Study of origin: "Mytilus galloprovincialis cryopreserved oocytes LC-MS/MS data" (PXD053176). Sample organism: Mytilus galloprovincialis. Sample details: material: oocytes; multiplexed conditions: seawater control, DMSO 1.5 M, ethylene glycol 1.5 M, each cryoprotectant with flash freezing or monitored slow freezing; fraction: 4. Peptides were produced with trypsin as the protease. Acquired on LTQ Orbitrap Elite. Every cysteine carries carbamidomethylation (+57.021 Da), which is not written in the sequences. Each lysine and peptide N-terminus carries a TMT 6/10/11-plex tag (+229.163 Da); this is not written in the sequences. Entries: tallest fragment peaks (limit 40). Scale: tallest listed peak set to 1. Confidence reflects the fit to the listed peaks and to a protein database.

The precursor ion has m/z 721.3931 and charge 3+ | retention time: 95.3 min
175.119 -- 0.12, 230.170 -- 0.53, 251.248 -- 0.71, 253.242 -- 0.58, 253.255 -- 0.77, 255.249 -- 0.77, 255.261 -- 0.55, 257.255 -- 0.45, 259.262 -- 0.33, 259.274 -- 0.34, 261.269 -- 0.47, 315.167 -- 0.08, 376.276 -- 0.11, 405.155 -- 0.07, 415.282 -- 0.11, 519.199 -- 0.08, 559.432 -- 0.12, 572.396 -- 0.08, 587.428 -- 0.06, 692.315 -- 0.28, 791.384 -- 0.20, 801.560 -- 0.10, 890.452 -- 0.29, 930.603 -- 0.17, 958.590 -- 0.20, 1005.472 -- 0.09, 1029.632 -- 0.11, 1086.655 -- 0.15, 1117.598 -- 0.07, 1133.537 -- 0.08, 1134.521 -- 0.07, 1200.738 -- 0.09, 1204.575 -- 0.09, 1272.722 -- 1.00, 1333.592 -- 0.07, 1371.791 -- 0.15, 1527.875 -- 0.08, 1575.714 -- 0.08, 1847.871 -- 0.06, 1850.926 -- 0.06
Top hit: KLEEAGADVVGVNCSR
How sure: high, 99%
Mods: only the fixed ones
Elemental formula: C85[13C]8H158N24[15N]2O30S
Cleavages seen: 11 of 15
Precursor neutral mass: 2161.157 Da
Annotated peaks: y1 at 175.12 | cleaved tag at 230.17 | y3-NH3 at 405.16 | b3 2+ at 415.28 | y4-NH3 at 519.20 | a1 at 559.43 | b1 at 587.43 | y6 at 692.32 | y7 at 791.38 | a3 at 801.56 | y8 at 890.45 | a4 at 930.60 | b4 at 958.59 | y9 at 1005.47 | b5 at 1029.63 | b6 at 1086.66 | y11 at 1133.54 | y12 at 1204.58 | b8 at 1272.72 | b9 at 1371.79 | b11 at 1527.88